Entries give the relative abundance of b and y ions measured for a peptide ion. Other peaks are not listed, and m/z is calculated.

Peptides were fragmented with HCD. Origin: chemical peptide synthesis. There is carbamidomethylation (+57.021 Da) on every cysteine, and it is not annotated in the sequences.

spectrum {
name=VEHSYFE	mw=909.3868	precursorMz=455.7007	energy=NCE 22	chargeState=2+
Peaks
763.341 100 b6
148.060 98 y1
616.273 44 b5
295.129 29 y2
382.174 7 b6 2+
366.177 5 b3
453.209 5 b4
811.326 4 y6
308.640 3 b5 2+
682.283 3 y5
229.118 1 b2
}

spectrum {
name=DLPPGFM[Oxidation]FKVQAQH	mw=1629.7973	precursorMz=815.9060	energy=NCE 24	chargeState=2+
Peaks
701.850 100 y12 2+
156.077 8 y1
758.392 6 y13 2+
1305.641 5 y11
229.118 2 b2
326.171 2 b3
355.172 1 y3
653.324 1 y11 2+
}

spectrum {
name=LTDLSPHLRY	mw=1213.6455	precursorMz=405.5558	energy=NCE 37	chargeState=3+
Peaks
685.378 100 y5
294.666 53 y4 2+
772.410 48 y6
343.193 46 y5 2+
588.325 43 y4
451.266 38 y3
338.182 15 y2
885.494 15 y7
386.709 9 y6 2+
330.166 8 b3
215.139 5 b2
1000.521 4 y8
182.081 2 y1
}

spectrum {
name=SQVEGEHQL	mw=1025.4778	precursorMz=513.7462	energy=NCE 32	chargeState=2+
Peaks
216.098 100 b2
811.394 67 y7
712.326 32 y6
583.283 26 y5
397.219 23 y3
315.166 10 b3
260.160 4 y2
526.262 3 y4
}

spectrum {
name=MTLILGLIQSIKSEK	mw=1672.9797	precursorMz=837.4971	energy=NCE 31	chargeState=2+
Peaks
1102.647 100 y10
1215.731 70 y11
346.180 51 b3
459.264 40 b4
932.541 31 y8
819.457 21 y7
1045.625 16 y9
1328.815 16 y12
363.187 15 y3
691.398 15 y6
233.095 14 b2
491.282 14 y4
608.369 14 y11 2+
721.453 13 y13 2+
664.911 12 y12 2+
629.369 9 b6
147.113 8 y1
742.453 8 b7
572.348 6 b5
604.366 6 y5
771.977 6 y14 2+
551.827 4 y10 2+
855.537 4 b8
1441.899 4 y13
983.596 2 b9
1070.628 2 b10
1527.881 2 b14
}

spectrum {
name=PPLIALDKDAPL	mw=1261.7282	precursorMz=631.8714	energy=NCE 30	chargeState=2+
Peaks
229.155 100 y2
1034.588 26 b10
517.798 10 b10 2+
421.281 9 b4
308.197 8 b3
583.345 8 y11 2+
963.551 8 b9
300.192 7 y3
842.462 7 y8
492.318 6 b5
566.324 6 b11 2+
720.429 6 b7
482.279 5 b9 2+
848.524 5 b8
955.546 5 y9
605.402 4 b6
386.216 3 y7 2+
658.341 3 y6
771.425 3 y7
1165.683 3 y11
132.102 2 y1
195.113 2 b2
1068.630 2 y10
}

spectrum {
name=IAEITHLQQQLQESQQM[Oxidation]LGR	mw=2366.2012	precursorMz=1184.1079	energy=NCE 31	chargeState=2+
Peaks
778.446 100 b7
665.362 95 b6
314.171 62 b3
906.504 57 b8
1589.770 52 y13
920.460 48 y15 2+
1092.510 43 y9
835.409 38 y7
1162.621 38 b10
964.452 33 y8
1034.563 33 b9
1205.594 33 y10
1461.711 33 y12
232.140 29 y2
970.984 29 y16 2+
1333.653 29 y11
1702.854 29 y14
185.128 24 b2
345.224 24 y3
1275.706 24 b11
175.119 19 y1
528.303 19 b5
1027.526 19 y17 2+
427.255 14 b4
492.260 14 y4
620.318 14 y5
748.377 14 y6
1403.764 14 b12
1532.807 14 b13
1092.047 10 y18 2+
1839.913 10 y15
1940.961 5 y16
}

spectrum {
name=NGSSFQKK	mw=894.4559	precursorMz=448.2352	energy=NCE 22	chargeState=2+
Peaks
391.214 100 y7 2+
637.367 74 y5
724.399 58 y6
781.420 42 y7
172.072 38 b2
147.113 33 y1
362.703 27 y6 2+
550.335 21 y4
259.104 17 b3
275.208 14 y2
403.266 6 y3
749.358 6 b7
621.263 4 b6
346.136 3 b4
}

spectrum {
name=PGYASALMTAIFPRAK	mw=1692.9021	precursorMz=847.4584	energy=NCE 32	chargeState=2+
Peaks
1034.582 100 y9
903.541 72 y8
1147.666 67 y10
318.145 61 b3
1305.735 58 y12
618.372 44 y5
471.304 42 y4
389.182 40 b4
1218.703 40 y11
802.493 36 y7
155.081 33 b2
731.456 29 y6
1376.772 28 y13
547.251 25 b6
660.335 25 b7
476.214 17 b5
791.376 11 b8
147.113 9 y1
1596.857 8 y15
963.460 7 b10
1076.544 6 b11
1539.835 6 y14
798.932 4 y15 2+
653.371 3 y12 2+
774.406 3 b15 2+
892.423 3 b9
1320.666 3 b13
688.890 2 y13 2+
770.421 2 y14 2+
1223.613 2 b12
}

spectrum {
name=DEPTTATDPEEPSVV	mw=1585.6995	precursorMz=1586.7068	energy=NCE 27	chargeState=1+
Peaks
756.377 100 y7
401.239 49 y4
1186.475 43 b11
831.337 23 b8
615.262 14 b6
1342.637 14 y13
716.310 11 b7
1057.432 11 b10
871.404 10 y8
443.177 6 b4
530.282 6 y5
972.452 6 y9
544.225 5 b5
1469.628 4 b14
1043.489 3 y10
245.077 2 b2
}

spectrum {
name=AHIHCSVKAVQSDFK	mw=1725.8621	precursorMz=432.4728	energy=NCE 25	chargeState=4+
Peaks
294.181 100 y2
478.570 37 b13 3+
506.929 32 y13 3+
147.113 31 y1
496.240 27 y4
634.819 25 y11 2+
209.103 24 b2
552.616 19 y14 3+
717.351 16 b13 2+
230.127 13 b4 2+
459.246 13 b4
502.758 13 b9 2+
554.803 13 y10 2+
624.299 13 y5
322.187 11 b3
423.548 11 y11 3+
552.293 8 b10 2+
310.142 7 b5 2+
411.217 7 b11 3+
469.235 7 y12 3+
616.322 7 b11 2+
368.531 6 b10 3+
794.404 6 y7
805.377 6 b7
409.208 5 y3
461.753 5 y8 2+
467.240 5 b8 2+
353.658 4 b6 2+
511.287 4 y9 2+
440.228 3 b12 3+
659.838 3 b12 2+
703.348 3 y12 2+
362.187 2 y6 2+
403.192 2 b7 2+
723.367 2 y6
922.499 2 y8
619.277 1 b5
}

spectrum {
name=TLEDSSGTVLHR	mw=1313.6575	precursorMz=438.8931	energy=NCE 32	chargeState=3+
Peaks
425.262 100 y3
682.399 76 y6
312.178 61 y2
524.330 56 y4
175.119 53 y1
215.139 53 b2
769.432 44 y7
856.464 38 y8
625.378 32 y5
486.249 18 y9 2+
428.735 16 y8 2+
971.490 16 y9
385.219 15 y7 2+
313.193 12 y5 2+
550.770 12 y10 2+
341.703 9 y6 2+
262.669 5 y4 2+
213.135 4 y3 2+
156.593 2 y2 2+
344.182 2 b3
1100.533 2 y10
}

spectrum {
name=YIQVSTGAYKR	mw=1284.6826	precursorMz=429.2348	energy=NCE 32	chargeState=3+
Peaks
782.416 100 y7
594.336 55 y5
695.383 32 y6
391.711 28 y7 2+
175.119 24 y1
881.484 24 y8
348.195 18 y6 2+
466.277 17 y3
297.672 13 y5 2+
537.314 13 y4
277.155 8 b2
303.214 8 y2
441.246 8 y8 2+
505.275 6 y9 2+
405.213 4 b3
269.161 3 y4 2+
233.642 1 y3 2+
}

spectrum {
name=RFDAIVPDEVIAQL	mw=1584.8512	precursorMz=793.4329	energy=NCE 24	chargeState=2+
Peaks
702.393 100 b6
1142.584 43 b10
571.796 41 b10 2+
260.160 34 y2
628.338 32 b11 2+
884.472 32 y8
1255.668 32 b11
1326.705 30 b12
331.198 26 y3
663.856 17 b12 2+
603.325 16 b5
1043.516 16 b9
522.261 13 b9 2+
444.282 11 y4
983.541 5 y9
727.886 4 b13 2+
419.204 3 b3
490.241 2 b4
543.350 2 y5
914.473 2 b8
132.102 1 y1
}